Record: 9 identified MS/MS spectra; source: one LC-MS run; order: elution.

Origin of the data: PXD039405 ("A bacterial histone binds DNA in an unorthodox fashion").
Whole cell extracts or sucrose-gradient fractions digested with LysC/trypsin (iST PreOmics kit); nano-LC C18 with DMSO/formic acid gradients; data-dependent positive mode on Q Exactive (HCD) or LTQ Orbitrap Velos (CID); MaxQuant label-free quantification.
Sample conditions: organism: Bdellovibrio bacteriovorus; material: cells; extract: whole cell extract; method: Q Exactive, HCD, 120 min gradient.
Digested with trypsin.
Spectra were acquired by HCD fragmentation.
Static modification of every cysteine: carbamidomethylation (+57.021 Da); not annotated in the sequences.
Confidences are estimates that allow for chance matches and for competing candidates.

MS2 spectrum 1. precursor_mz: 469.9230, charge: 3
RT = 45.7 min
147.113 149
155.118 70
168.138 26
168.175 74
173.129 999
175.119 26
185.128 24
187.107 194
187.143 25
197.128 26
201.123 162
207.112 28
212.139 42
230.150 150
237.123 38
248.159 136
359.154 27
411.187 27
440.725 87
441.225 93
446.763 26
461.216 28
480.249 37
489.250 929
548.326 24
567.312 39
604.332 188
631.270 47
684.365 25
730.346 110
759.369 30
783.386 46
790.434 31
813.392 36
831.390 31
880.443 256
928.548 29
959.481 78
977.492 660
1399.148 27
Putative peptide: TVTKPPSEGYVTK with an M+1 precursor
Certainty: 0.99
Cleavages seen: 7 of 12
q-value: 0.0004
Observed mass: 1406.747 Da (M+1 peak)
Assignments:
y1: 147.113
a2: 173.129
b2: 201.123
y2-18: 230.150
y2: 248.159
internal PPSE: 411.187
y8(2+): 440.725
y8(2+) iso1: 441.225
y9-18(2+): 480.249
y9(2+): 489.250
y5: 567.312
internal PPSEGY: 631.270
y7: 783.386
y8: 880.443
y9-18: 959.481
y9: 977.492

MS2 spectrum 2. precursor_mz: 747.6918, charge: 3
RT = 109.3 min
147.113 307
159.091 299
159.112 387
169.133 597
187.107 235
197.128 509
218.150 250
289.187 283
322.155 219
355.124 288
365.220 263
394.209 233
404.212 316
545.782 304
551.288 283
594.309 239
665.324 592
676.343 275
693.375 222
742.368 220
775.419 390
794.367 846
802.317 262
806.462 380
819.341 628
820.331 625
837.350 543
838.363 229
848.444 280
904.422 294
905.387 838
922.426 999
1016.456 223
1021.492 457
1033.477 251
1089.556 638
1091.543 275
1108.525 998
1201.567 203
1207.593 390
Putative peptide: WYNQSGTPVVSVQENFDAAK with an M+1 precursor
Certainty: 0.99
Cleavages seen: 11 of 19
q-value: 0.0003
Observed mass: 2240.054 Da (M+1 peak)
Assignments:
y1: 147.113
immonium W: 159.091
internal VS-28: 159.112
internal PV-28: 169.133
internal VS: 187.107
internal PV: 197.128
y2: 218.150
y3: 289.187
a2: 322.155
y4: 404.212
y6: 665.324
y7: 794.367
b7-18: 819.341
b7-17: 820.331
b7: 837.350
y8-18: 904.422
y8: 922.426
y9: 1021.492
b9: 1033.477
y10: 1108.525
b11-18: 1201.567
y11: 1207.593

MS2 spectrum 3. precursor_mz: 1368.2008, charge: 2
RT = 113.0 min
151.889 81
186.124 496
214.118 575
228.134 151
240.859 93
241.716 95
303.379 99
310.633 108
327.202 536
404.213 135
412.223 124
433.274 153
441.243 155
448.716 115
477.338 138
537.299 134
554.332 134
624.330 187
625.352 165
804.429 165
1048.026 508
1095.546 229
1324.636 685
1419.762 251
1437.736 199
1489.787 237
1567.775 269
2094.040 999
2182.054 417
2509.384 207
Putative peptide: NVLNLSPDTTIEITQYQNDAATGKK with an M+1 precursor
Certainty: 0.90
Cleavages seen: 10 of 24
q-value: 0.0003
Observed mass: 2734.387 Da (M+1 peak)
Assignments:
a2: 186.124
b2: 214.118
internal LN: 228.134
b3: 327.202
y4: 433.274
b4: 441.243
b5-17: 537.299
b5: 554.332
b6-17: 624.330
y8: 804.429
y10: 1095.546
y12: 1324.636
y13: 1437.736
y19: 2094.040

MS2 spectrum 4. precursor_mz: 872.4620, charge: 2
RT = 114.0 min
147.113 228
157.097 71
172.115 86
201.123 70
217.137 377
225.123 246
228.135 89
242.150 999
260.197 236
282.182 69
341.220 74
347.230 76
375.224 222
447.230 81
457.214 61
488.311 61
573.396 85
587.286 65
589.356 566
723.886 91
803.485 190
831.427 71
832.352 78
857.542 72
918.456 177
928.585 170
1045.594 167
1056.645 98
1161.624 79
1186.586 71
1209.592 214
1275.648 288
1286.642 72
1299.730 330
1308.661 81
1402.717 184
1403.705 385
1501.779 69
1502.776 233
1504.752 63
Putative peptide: IQVGAN(+0.98)DNQTITIDLK
Certainty: 0.95
Cleavages seen: 10 of 15
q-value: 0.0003
Observed mass: 1742.909 Da
Assignments:
y1: 147.113
internal VG: 157.097
b2-17: 225.123
internal QV: 228.135
b2: 242.150
y2: 260.197
b3: 341.220
y3: 375.224
y4: 488.311
y5: 589.356
y7: 803.485
y9: 1045.594
y11: 1275.648
y13: 1403.705
y14: 1502.776

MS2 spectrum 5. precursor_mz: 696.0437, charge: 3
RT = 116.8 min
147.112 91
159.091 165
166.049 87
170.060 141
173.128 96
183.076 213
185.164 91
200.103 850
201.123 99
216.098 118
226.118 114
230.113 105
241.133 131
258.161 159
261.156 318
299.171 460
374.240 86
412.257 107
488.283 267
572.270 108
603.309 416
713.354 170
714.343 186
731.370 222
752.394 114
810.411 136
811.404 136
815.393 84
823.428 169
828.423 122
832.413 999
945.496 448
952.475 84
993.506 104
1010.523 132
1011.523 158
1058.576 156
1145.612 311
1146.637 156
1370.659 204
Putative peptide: AQVINTNSLSLITQN(+0.98)NINK
Certainty: 0.90
Other contenders: AQVINTNSLSLITQNN(+0.98)INK, 0.05
Cleavages seen: 14 of 18
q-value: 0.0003
Observed mass: 2085.109 Da
Assignments, assuming the first:
y1: 147.112
internal SL-28: 173.128
b2-17: 183.076
b2: 200.103
internal SL: 201.123
internal NT: 216.098
internal TQ: 230.113
y2: 261.156
b3: 299.171
y3: 374.240
b4: 412.257
y4: 488.283
y5: 603.309
y6-17: 714.343
y6: 731.370
b8-18: 810.411
b8-17: 811.404
y7-17: 815.393
b8: 828.423
y7: 832.413
y8: 945.496
b10-18: 1010.523
b10-17: 1011.523
y9: 1058.576
y10: 1145.612

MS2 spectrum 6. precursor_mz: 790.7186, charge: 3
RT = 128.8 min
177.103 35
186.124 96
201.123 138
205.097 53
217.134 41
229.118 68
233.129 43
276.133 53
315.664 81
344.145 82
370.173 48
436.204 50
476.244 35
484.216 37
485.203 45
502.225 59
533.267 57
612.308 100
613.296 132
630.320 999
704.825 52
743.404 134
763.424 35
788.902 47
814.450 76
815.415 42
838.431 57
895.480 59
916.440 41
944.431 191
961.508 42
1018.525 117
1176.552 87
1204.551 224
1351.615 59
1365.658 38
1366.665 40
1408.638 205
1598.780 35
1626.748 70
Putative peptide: DLDISRDEPYFGFAIPGTNNK with an M+1 precursor
Certainty: 0.99
Cleavages seen: 10 of 20
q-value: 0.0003
Observed mass: 2369.134 Da (M+1 peak)
Assignments:
internal FG-28: 177.103
a2: 201.123
internal FG: 205.097
b2: 229.118
internal GFA: 276.133
y6(2+): 315.664
b3: 344.145
internal PGTN: 370.173
y4: 476.244
internal PGTNN: 484.216
y5: 533.267
y6-18: 612.308
y6-17: 613.296
y6: 630.320
b12(2+): 704.825
y7: 743.404
a8: 916.440
b8: 944.431
y9: 961.508
y10: 1018.525
a10: 1176.552
b10: 1204.551
b11: 1351.615
b12: 1408.638
b14: 1626.748

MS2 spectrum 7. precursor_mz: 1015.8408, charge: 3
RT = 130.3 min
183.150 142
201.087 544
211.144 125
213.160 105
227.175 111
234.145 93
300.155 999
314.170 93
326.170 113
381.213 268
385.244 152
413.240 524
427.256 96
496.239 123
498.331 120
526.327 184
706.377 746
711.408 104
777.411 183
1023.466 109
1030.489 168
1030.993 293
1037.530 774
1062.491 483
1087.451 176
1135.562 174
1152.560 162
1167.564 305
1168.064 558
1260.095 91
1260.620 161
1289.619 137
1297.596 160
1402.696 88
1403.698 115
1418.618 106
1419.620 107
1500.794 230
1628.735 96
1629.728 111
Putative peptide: AEVLLGQPLPSQFM(+15.99)DLHDPYAPLDFSK with an M+1 precursor
Certainty: 0.99
Cleavages seen: 15 of 26
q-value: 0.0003
Observed mass: 3044.501 Da (M+1 peak)
Assignments:
internal PL-28: 183.150
b2: 201.087
internal PL: 211.144
internal VL: 213.160
internal LL: 227.175
y2: 234.145
b3: 300.155
internal PLD: 326.170
y3: 381.213
a4: 385.244
b4: 413.240
y4: 496.239
a5: 498.331
b5: 526.327
y6: 706.377
b7: 711.408
y7: 777.411
y18-64(2+): 1030.489
y18-64(2+) iso1: 1030.993
y9: 1037.530
y18(2+): 1062.491
y20-64(2+): 1135.562
y10: 1152.560
y20(2+): 1167.564
y20(2+) iso1: 1168.064
y22(2+): 1260.095
y11: 1289.619
y12: 1402.696
y12 iso1: 1403.698

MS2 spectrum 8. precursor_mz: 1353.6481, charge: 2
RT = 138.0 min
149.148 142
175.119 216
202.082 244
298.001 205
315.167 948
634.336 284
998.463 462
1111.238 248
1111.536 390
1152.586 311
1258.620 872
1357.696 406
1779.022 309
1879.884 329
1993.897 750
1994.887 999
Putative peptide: NSLLGQVDYDNEVFLSNAFFQER with an M+1 precursor
Certainty: 0.90
Cleavages seen: 8 of 22
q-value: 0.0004
Observed mass: 2705.282 Da (M+1 peak)
Assignments:
y1: 175.119
b2: 202.082
b3: 315.167
y8: 998.463
y9: 1111.536
y10: 1258.620
y11: 1357.696
y16: 1993.897
y16 iso1: 1994.887

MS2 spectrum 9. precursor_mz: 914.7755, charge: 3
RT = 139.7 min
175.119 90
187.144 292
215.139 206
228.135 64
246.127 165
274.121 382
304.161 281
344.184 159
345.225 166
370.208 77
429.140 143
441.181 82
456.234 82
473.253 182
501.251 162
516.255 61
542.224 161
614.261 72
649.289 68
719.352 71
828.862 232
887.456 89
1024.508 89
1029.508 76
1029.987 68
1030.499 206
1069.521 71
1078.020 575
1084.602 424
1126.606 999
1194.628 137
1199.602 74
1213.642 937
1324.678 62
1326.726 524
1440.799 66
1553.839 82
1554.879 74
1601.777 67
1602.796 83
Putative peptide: LCLEAPPMDLFMEGLHQVVAADER with an M+1 precursor
Certainty: 0.90
Cleavages seen: 10 of 23
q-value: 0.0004
Observed mass: 2741.305 Da (M+1 peak)
Assignments:
y1: 175.119
a2: 246.127
b2: 274.121
y2: 304.161
internal PPMD: 441.181
b4: 516.255
y13-17(2+): 719.352
y8: 887.456
y9: 1024.508
y18(2+): 1029.508
y19-17(2+): 1069.521
y19(2+): 1078.020
y11: 1194.628
y14: 1601.777